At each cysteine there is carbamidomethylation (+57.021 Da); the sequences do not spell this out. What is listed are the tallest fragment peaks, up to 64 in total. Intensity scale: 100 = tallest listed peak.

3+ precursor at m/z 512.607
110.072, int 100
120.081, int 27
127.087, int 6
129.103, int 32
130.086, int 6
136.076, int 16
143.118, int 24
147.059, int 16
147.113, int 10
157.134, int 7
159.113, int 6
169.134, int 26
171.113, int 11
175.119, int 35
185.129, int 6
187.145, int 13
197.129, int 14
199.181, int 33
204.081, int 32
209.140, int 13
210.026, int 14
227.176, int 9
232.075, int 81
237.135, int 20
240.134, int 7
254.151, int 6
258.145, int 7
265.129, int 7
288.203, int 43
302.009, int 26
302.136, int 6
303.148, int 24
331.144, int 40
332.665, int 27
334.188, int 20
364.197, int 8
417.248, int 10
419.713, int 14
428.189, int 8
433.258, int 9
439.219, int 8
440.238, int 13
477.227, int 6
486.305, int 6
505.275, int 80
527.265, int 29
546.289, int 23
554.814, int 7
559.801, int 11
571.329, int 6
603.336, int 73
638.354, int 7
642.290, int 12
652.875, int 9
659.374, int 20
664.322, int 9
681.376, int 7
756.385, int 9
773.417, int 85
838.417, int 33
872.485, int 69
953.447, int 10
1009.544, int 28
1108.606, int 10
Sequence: (+43.01)-MGVPVHVNIEEIR, 0.85
Formula: C66H110N20O20S
Calculated monoisotopic mass: 1534.7926 Da
Measured neutral mass: 1534.799 Da
Peak labels: y1 (175.119), y2 (288.203), y3 (417.248), y4 (546.289), y5 (659.374), y6 (773.417), y7 (872.485), y8 (1009.544), y8^2 (505.275), y9 (1108.606), y9^2 (554.814), y10^2 (603.336), y11^2 (652.875), y12^2 (681.376), b2 (232.075), b3 (331.144), b5 (527.265), b6 (664.322), b6^2 (332.665), b8^2 (439.219), y6-NH3 (756.385), a1 (147.059), a2 (204.081), a3 (303.148), internal VP-CO (169.134), internal VP (197.129), internal VH-CO (209.140), internal VH (237.135), internal GVP (254.151), internal PVH (334.188), internal VPVH (433.258), imm. H (110.072)

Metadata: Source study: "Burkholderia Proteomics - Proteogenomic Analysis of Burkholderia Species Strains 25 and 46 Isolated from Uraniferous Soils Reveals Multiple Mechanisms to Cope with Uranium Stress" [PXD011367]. Taxonomy: Burkholderia sp. H5.7(2011). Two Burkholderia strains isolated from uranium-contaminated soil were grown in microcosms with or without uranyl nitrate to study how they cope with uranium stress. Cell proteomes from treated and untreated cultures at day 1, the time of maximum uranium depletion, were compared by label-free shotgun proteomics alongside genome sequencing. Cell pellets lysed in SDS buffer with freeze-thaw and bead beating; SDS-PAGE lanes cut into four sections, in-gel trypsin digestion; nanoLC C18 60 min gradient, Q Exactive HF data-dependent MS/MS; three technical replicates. The sample: strain: SRS-46; genome: SAMN08567954; material: cells; treatment: uranyl nitrate; dose: 1000 µM uranium; time: 1 day; medium: 4 M medium with 0.04% yeast extract. Digestion: trypsin.